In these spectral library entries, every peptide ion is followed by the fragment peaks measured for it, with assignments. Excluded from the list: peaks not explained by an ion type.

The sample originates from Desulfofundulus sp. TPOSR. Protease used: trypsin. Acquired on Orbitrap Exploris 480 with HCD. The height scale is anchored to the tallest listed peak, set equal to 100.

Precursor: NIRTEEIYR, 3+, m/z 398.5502
102.056 ... 35% Imm-E,
112.088 ... 5% Imm-R-17,
136.076 ... 26% Imm-Y,
158.094 ... 5% y1-17,
175.120 ... 53% y1,
184.110 ... 48% b3-17(2+),
200.140 ... 30% a2,
226.138 ... 6% y3(2+),
321.158 ... 12% y2-17,
338.184 ... 100% y2,
387.202 ... 5% int RTE,
451.271 ... 63% y3,
474.751 ... 17% y7-18(2+),
475.246 ... 13% y7-17(2+),
483.756 ... 89% y7(2+),
516.244 ... 8% int RTEE,
531.292 ... 5% y8-18(2+),
540.298 ... 43% y8(2+),
562.299 ... 15% y4-18,
580.307 ... 44% y4,
597.306 ... 4% b5-17,
614.329 ... 10% b5,
726.347 ... 8% b6-17,
743.377 ... 9% b6,
792.393 ... 5% y6-18,
810.406 ... 8% y6
Estimated confidence: confident, 99%

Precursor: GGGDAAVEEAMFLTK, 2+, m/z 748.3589
102.056 ... 4% Imm-E,
115.051 ... 8% b2,
120.081 ... 14% Imm-F,
129.103 ... 26% y1-18,
130.088 ... 3% y1-17,
147.114 ... 9% y1,
172.073 ... 10% b3,
187.072 ... 4% int DA,
215.141 ... 6% int LT,
230.079 ... 7% int GGD,
244.096 ... 6% int GDA,
248.161 ... 15% y2,
258.109 ... 5% int DAA,
259.096 ... 3% int EE,
269.089 ... 9% b4-18,
287.100 ... 37% b4,
301.116 ... 4% int GGDA,
315.131 ... 5% int GDAA,
330.143 ... 12% a5,
340.126 ... 26% b5-18,
350.155 ... 3% int AMF,
358.137 ... 27% b5,
361.249 ... 17% y3,
401.181 ... 9% a6,
411.160 ... 15% b6-18,
429.175 ... 43% b6,
500.250 ... 11% a7,
508.312 ... 23% y4,
510.231 ... 7% b7-18,
528.243 ... 12% b7,
639.360 ... 15% y5,
710.393 ... 23% y6,
821.412 ... 5% y7-18,
839.443 ... 28% y7,
950.471 ... 7% y8-18,
968.482 ... 100% y8,
1049.545 ... 4% y9-18,
1067.551 ... 85% y9,
1138.587 ... 57% y10,
1209.635 ... 17% y11
Estimated confidence: fairly confident, 90%

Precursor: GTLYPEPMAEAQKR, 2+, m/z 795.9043
136.076 ... 10% Imm-Y,
159.077 ... 1% b2,
175.120 ... 3% y1,
199.109 ... 4% int PE-28,
227.104 ... 8% int PE,
244.166 ... 1% a3,
254.151 ... 45% b3-18,
261.125 ... 2% int YP,
272.161 ... 13% b3,
390.167 ... 2% int YPE,
407.231 ... 8% a4,
435.226 ... 4% b4,
465.747 ... 26% y8(2+),
502.313 ... 3% y4,
521.264 ... 3% y9-18(2+),
530.269 ... 2% y9(2+),
578.794 ... 29% y10(2+),
631.351 ... 2% y5,
660.326 ... 14% y11(2+),
661.316 ... 2% b6,
702.392 ... 4% y6,
786.904 ... 1% precursor-18(2+),
833.432 ... 2% y7,
930.486 ... 42% y8,
1059.527 ... 6% y9,
1138.569 ... 1% y10-18,
1139.555 ... 3% y10-17,
1156.582 ... 100% y10,
1319.641 ... 6% y11
Estimated confidence: confident, 99%